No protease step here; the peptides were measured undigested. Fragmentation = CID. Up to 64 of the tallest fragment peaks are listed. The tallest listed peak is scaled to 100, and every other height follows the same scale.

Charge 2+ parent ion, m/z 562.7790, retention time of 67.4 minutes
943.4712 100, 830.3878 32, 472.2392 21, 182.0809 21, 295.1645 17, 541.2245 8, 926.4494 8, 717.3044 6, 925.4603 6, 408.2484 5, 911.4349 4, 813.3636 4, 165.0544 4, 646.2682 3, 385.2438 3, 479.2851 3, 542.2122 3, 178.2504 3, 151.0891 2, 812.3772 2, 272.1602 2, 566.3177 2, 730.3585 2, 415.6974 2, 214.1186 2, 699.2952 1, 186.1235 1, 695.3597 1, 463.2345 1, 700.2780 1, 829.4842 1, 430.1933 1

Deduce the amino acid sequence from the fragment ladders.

With m/z 562.7790 and charge 2+, the precursor has a neutral mass of 1123.543 Da.

y ladder, read from the C-terminal end, beginning with water plus a proton (19.018):
y1 182.0809: +163.0631 = Y
y2 295.1645: +113.0836 = L/I
y3 408.2484: +113.0839 = L/I
y4 479.2851: +71.0367 = A
y5 566.3177: +87.0326 = S
y6 695.3597: +129.0420 = E
y8 911.4349: +216.0752 = tentatively C + L/I, or D + T, or E + S, order unknown
How far from the last y ion to MH+? 213.12 = tentatively G + R, or N + V, order unknown

For the b series, read from the N-terminus and start from a proton (1.007):
b2 214.1186: +213.1113 = tentatively G + R, or N + V, order unknown
b4 430.1933: +216.0747 = tentatively C + L/I, or D + T, or E + S, order unknown
b6 646.2682: +216.0749 = tentatively C + L/I, or D + T, or E + S, order unknown
b7 717.3044: +71.0362 = A
b8 830.3878: +113.0834 = L/I
b9 943.4712: +113.0834 = L/I
Gap from the last b ion to MH+ - H2O: 163.07 = Y

The steps fix {213.1113}{216.0747}ESALLY, where a mass stands for residues that they leave open. Each L may be isoleucine.

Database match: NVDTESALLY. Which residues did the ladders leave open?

NV weighs 213.111, for the gap of 213.1113.
DT weighs 216.075, for the gap of 216.0747.
Its calculated mass is 1123.540 Da, and the precursor gives 1123.543.

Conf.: very strong, 99%
Peak annotations:
  182.0809 y1
  186.1235 a2
  214.1186 b2
  272.1602 SAL internal
  295.1645 y2
  385.2438 SALL internal
  408.2484 y3
  430.1933 b4
  479.2851 y4
  541.2245 b5-H2O
  542.2122 b5-NH3
  566.3177 y5
  646.2682 b6
  695.3597 y6
  699.2952 b7-H2O
  700.2780 b7-NH3
  717.3044 b7
  812.3772 b8-H2O
  813.3636 b8-NH3
  830.3878 b8
  911.4349 y8
  925.4603 b9-H2O
  926.4494 b9-NH3
  943.4712 b9